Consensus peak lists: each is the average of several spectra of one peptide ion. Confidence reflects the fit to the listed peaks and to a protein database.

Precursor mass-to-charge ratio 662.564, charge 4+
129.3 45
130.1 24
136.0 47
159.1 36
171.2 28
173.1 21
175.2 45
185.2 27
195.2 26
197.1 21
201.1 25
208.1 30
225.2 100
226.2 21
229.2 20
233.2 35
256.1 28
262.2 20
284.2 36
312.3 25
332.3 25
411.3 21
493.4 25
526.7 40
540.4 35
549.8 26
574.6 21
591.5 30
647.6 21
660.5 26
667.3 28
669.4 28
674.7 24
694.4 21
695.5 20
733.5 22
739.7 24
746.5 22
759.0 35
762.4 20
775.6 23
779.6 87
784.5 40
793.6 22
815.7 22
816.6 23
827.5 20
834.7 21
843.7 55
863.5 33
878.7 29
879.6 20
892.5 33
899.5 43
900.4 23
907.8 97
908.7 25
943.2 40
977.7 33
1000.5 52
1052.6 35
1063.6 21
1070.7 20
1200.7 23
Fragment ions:
136.0 → imm Y
159.1 → imm W
175.2 → y1
197.1 → a2
225.2 → b2
312.3 → y2
411.3 → y3
493.4 → b8^2+
540.4 → y4
549.8 → b9^2+
660.5 → b17^3+
669.4 → y5
694.4 → b5
746.5 → b19^3+
759.0 → b13-H2O^2+
775.6 → y13^2+
779.6 → b20^3+
784.5 → y6
899.5 → y7
900.4 → y7 iso1
977.7 → y17^2+
1000.5 → y8
1070.7 → y18^2+
1200.7 → y10
Proposed sequence: SHPWWPGHIYSVSLTDDEEVHR, firm
Calculated monoisotopic mass: 2646.2251 Da; Explained intensity: 42%; Bond coverage: 14 of 21; Order taken from the database: S1-H2, P3-W4, P6-H8, Y10-V12, S13-L14

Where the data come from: The sample is from Zea mays. MS/MS fragmentation: HCD. Fragment tolerance: 0.5 m/z.